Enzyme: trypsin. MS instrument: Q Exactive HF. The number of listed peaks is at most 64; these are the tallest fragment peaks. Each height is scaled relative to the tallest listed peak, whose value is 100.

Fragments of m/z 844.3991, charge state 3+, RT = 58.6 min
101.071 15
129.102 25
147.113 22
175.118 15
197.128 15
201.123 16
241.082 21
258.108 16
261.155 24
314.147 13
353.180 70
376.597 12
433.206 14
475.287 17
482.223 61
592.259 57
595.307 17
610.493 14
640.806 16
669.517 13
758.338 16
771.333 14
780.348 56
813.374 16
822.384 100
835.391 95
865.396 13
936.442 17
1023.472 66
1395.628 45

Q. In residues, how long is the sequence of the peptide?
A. The peptide has 22 residues.

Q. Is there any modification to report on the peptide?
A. Yes, the peptide carries cyclisation to pyroglutamate on the N-terminus and oxidation on M16.

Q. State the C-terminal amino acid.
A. K, lysine.

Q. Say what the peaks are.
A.
ion	m/z
imm. Q	101.071
y1-H2O	129.102
y1	147.113
a2	197.128
internal IS	201.123
internal QE	258.108
y2	261.155
internal QNA	314.147
b3	353.180
y7^2	433.206
y4	475.287
b4	482.223
b5	595.307
b11^2	640.806
y8	936.442
y9	1023.472
b12	1395.628

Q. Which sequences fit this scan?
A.
- [-17.0265]-QLQELEDKQNADISAM[+15.9949]QDTINK: near certain

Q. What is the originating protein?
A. Neurofilament light polypeptide (Nefl, P08551), residues 333 to 354.

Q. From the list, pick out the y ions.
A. y1, y2, y4, y7, y8 and y9.